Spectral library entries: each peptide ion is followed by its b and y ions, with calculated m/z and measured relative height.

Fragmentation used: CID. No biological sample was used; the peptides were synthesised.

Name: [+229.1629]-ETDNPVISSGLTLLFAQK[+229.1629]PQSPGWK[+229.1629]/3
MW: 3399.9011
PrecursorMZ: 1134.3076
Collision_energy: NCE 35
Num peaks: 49
359.213 1 b1
376.276 15 y1
460.260 4 b2
562.355 3 y2
575.287 39 b3
619.377 3 y3
689.330 21 b4
693.419 6 y8 2+
716.429 36 y4
757.448 11 y9 2+
792.967 10 y10 2+
803.461 14 y5
866.501 8 y11 2+
885.452 22 b6
923.043 15 y12 2+
931.520 6 y6
979.585 6 y13 2+
998.536 38 b7
1028.573 89 y7
1030.109 28 y14 2+
1085.568 15 b8
1086.651 32 y15 2+
1115.162 39 y16 2+
1158.678 6 y17 2+
1172.600 11 b9
1187.175 100 b18 2+
1202.194 11 y18 2+
1229.621 3 b10
1235.702 3 b19 2+
1258.736 18 y19 2+
1299.731 12 b20 2+
1308.270 8 y20 2+
1342.705 15 b11
1356.796 26 y21 2+
1385.831 15 y8
1391.773 4 b22 2+
1413.818 79 y22 2+
1420.284 4 b23 2+
1443.753 4 b12
1471.331 7 y23 2+
1513.889 26 y9
1521.855 17 y24 2+
1556.837 6 b13
1584.926 15 y10
1669.921 8 b14
1731.995 10 y11
1816.989 6 b15
1845.079 3 y12
1888.026 4 b16

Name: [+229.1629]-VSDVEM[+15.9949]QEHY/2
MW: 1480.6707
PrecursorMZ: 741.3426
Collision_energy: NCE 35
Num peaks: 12
319.140 20 y2
329.239 4 b1
531.298 36 b3
630.366 8 b4
650.806 100 b9 2+
723.277 12 y5
759.409 20 b5
906.444 8 b6
951.388 16 y7
1034.503 12 b7
1153.447 4 y9
1163.545 44 b8

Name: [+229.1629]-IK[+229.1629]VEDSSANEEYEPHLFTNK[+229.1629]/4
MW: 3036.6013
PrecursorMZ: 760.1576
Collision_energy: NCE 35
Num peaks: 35
376.276 4 y1
400.294 1 b3 2+
464.815 4 b4 2+
490.319 8 y2
494.793 3 y6 2+
522.329 19 b5 2+
543.319 29 y7 2+
565.845 1 b6 2+
591.366 18 y3
609.361 3 b7 2+
644.879 4 b8 2+
689.372 4 y9 2+
701.901 7 b9 2+
729.704 50 b15 3+
738.435 37 y4
766.422 9 b10 2+
767.399 13 b16 3+
816.421 7 b17 3+
830.943 22 b11 2+
850.104 5 b18 3+
851.519 20 y5
875.436 2 y12 2+
888.118 4 b19 3+
899.125 3 y19 3+
910.954 1 y13 2+
912.475 9 b12 2+
954.470 2 y14 2+
976.996 100 b13 2+
988.578 3 y6
997.987 9 y15 2+
1025.523 3 b14 2+
1043.650 2 b5
1055.500 3 y16 2+
1085.630 5 y7
1094.052 2 b15 2+

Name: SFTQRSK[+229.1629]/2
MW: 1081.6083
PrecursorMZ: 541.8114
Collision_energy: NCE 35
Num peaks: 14
235.108 8 b2
336.155 8 b3
354.177 4 b6 2+
374.237 15 y4 2+
376.276 42 y1
424.761 21 y5 2+
463.308 100 y2
464.214 58 b4
498.295 29 y6 2+
619.409 15 y3
620.315 23 b5
707.347 15 b6
747.467 8 y4
848.515 6 y5

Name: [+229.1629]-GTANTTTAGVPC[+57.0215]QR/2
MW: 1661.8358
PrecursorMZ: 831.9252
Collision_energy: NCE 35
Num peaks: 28
287.192 6 b1
303.178 2 y2
388.239 10 b2
444.721 7 y8 2+
459.276 15 b3
463.208 2 y3
545.769 2 y10 2+
560.261 92 y4
573.319 17 b4
638.309 2 y12 2+
659.329 6 y5
674.367 15 b5
716.351 30 y6
775.415 24 b6
787.388 47 y7
876.462 17 b7
888.436 26 y8
947.500 19 b8
989.483 23 y9
1004.521 50 b9
1090.531 18 y10
1103.589 100 b10
1200.642 2 b11
1204.574 16 y11
1275.611 16 y12
1360.673 6 b12
1376.659 11 y13
1488.731 8 b13

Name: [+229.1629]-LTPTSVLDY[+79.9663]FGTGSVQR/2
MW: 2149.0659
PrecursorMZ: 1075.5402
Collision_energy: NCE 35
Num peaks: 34
303.178 1 y2
343.254 16 b1
402.246 3 y3
426.222 9 y8 2+
444.302 47 b2
489.278 6 y4
546.299 8 y5
547.737 2 y9 2+
642.402 11 b4
647.347 7 y6
704.369 15 y7
711.327 6 y12 2+
729.434 14 b5
805.367 1 y14 2+
828.503 26 b6
851.437 12 y8
904.417 3 y16 2+
941.587 19 b7
1056.614 100 b8
1094.467 82 y9
1209.494 17 y10
1299.644 9 b9
1322.578 33 y11
1421.646 10 y12
1446.712 10 b10
1503.733 5 b11
1508.678 11 y13
1604.781 3 b12
1609.726 15 y14
1661.802 3 b13
1706.779 53 y15
1807.826 16 y16
1847.903 1 b15
1975.962 9 b16

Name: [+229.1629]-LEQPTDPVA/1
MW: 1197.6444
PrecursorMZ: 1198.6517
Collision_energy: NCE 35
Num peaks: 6
472.297 5 b2
599.304 1 y6
600.355 11 b3
798.456 2 b5
913.483 100 b6
1109.604 9 b8